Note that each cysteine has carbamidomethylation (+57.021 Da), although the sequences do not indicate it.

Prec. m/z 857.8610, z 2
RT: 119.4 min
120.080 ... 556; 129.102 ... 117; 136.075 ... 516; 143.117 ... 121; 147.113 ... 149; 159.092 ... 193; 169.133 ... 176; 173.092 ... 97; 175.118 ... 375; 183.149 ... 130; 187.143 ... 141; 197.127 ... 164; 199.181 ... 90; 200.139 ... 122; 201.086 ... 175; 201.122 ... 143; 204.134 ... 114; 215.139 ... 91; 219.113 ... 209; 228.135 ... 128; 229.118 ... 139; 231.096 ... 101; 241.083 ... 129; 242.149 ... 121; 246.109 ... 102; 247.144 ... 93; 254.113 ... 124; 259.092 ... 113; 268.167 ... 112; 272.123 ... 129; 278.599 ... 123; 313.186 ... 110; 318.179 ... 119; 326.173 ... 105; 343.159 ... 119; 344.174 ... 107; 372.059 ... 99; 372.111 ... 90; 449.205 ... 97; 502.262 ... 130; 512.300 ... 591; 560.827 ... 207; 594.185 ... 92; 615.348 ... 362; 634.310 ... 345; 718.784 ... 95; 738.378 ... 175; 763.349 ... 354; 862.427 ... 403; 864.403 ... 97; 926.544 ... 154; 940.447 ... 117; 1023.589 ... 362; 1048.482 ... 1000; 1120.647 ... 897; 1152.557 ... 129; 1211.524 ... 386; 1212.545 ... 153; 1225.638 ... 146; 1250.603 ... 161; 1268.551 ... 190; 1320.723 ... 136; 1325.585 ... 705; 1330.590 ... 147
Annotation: 136.075 = Imm-Y | 159.092 = Imm-W | 175.118 = y1 | 231.096 = a2 | 241.083 = b2-H2O | 259.092 = b2 | 344.174 = y2-NH3 | 449.205 = internal YGEV | 634.310 = y4 | 763.349 = y5 | 862.427 = y6 | 1048.482 = y8 | 1268.551 = y10 | 1325.585 = y11
Peptide call: EEMGGYGEVESWWR
Chance of being right: 99%
Lower-ranked matches: nothing close
Modified residues: none
Monoisotopic mass: 1713.7093 Da
Share of listed intensity explained: 34%
Bond coverage: 8 of 13
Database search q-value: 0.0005
Species: Mytilus edulis
Measured neutral mass: 1713.707 Da
Residues whose order the peaks leave open: G5-Y6, G7-E8, S11-W13

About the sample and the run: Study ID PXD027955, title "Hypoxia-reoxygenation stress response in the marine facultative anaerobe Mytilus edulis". The origin of the sample is Mytilus edulis. The sample: material: digestive gland mitochondria; extract: phosphoprotein enrichment; treatment: hypoxia-reoxygenation (10 min anoxia, 15 min reoxygenation). The peptides result from digestion with trypsin. The spectra were recorded on Q Exactive.